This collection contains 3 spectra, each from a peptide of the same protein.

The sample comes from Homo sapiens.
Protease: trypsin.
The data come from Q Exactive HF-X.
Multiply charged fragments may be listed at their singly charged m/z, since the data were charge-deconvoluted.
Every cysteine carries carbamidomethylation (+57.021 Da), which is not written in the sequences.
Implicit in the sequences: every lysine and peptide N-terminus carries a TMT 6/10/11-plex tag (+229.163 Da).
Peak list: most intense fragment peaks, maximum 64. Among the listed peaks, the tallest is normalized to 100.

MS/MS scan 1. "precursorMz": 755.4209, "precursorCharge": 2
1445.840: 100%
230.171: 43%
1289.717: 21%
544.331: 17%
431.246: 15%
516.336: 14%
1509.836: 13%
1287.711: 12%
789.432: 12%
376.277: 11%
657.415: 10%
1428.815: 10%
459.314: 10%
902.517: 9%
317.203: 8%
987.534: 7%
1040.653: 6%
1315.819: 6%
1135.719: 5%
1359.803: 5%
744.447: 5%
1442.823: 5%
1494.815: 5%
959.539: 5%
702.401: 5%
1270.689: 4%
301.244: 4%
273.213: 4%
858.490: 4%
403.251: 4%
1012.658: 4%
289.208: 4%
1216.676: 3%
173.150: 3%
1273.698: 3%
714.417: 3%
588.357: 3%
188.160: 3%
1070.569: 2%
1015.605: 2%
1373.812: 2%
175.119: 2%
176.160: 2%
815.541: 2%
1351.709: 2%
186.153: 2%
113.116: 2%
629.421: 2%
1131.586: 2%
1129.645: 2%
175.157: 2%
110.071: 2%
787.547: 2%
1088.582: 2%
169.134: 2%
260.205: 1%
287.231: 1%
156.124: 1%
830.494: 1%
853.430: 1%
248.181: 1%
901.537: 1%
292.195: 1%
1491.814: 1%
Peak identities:
y1 +K: 376.28
y5: 853.43
b1 +S: 317.20
b2 +N: 431.25
b3 +I: 544.33
b4 +L: 657.42
b5 +S: 744.45
b6 +N: 858.49
b7 +E: 987.53
y2-CH4SO: 459.31
y3-CH4SO: 588.36
y4-CH4SO: 702.40
y5-CH4SO: 789.43
y6-CH4SO: 902.52
y7-CH4SO: 1015.61
y8-CH4SO: 1129.65
b8-CH4SO: 1070.57
a1: 289.21
a2: 403.25
a3: 516.34
a4: 629.42
a6: 830.49
a7: 959.54
precursor: 1509.84
intact tag: 230.17
Candidates: {"SNILSNEM[Oxidation]K": 0.99}

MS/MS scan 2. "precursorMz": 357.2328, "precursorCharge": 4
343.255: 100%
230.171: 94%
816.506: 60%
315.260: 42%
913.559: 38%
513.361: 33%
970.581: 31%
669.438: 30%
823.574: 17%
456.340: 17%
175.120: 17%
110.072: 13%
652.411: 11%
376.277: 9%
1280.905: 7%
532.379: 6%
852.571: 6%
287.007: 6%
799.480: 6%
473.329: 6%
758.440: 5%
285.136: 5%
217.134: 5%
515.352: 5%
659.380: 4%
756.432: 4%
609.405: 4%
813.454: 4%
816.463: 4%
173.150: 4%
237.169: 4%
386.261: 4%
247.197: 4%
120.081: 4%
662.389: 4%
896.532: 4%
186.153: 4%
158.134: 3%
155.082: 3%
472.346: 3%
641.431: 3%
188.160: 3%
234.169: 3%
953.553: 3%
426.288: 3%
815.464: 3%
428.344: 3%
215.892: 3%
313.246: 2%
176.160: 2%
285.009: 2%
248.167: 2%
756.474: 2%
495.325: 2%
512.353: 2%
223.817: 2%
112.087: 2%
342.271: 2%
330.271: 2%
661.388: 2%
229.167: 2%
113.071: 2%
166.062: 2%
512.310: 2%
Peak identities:
y1 +R: 175.12
y2 +K: 532.38
y3 +H: 669.44
y3+++: 223.82
y4 +F: 816.51
y5 +P: 913.56
y6 +G: 970.58
b1 +I: 343.26
b2 +L: 456.34
b3 +G: 513.36
y2-NH3: 515.35
y3-NH3: 652.41
y4-NH3: 799.48
y5-NH3: 896.53
y6-NH3: 953.55
a1: 315.26
a2: 428.34
internal-GP: 155.08
internal-FH: 285.14
internal-HK: 495.33
imm. H: 110.07
imm. R-NH3: 112.09
imm. F: 120.08
intact tag: 230.17
Candidates: {"ILGPFHKR": 0.99}

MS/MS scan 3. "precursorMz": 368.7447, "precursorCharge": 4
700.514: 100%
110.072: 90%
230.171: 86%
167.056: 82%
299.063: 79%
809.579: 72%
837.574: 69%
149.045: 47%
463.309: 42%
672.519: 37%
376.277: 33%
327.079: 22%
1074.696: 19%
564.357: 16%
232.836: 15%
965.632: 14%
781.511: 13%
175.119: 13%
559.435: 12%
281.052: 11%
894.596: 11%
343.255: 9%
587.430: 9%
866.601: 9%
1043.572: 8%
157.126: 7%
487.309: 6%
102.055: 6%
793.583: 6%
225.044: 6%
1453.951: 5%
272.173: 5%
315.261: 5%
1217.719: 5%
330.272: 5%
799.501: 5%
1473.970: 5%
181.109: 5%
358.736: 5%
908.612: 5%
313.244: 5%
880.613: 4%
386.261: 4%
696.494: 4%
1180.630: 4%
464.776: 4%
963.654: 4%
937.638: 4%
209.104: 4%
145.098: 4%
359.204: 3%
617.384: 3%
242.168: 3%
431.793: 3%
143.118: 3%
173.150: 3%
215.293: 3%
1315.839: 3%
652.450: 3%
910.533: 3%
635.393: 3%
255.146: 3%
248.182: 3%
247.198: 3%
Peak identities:
y1 +K: 376.28
y2 +S: 463.31
y3 +T: 564.36
y4 +A: 635.39
b1 +L: 343.26
b2 +K: 700.51
b3 +H: 837.57
b4 +A: 908.61
y4-H2O: 617.38
a1: 315.26
a2: 672.52
a3: 809.58
a4: 880.61
internal-HA-CO: 181.11
internal-HA: 209.10
imm. H: 110.07
intact tag: 230.17
Candidates: {"LKHATSK": 0.99}

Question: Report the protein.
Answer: Structural maintenance of chromosomes protein 4 (SMC4, Q9NTJ3).

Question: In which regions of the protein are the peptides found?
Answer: ILGPFHKR (100-107), SNILSNEMK (355-363), LKHATSK (404-410).

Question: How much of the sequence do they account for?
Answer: 2%, that is 24 of 1288 residues.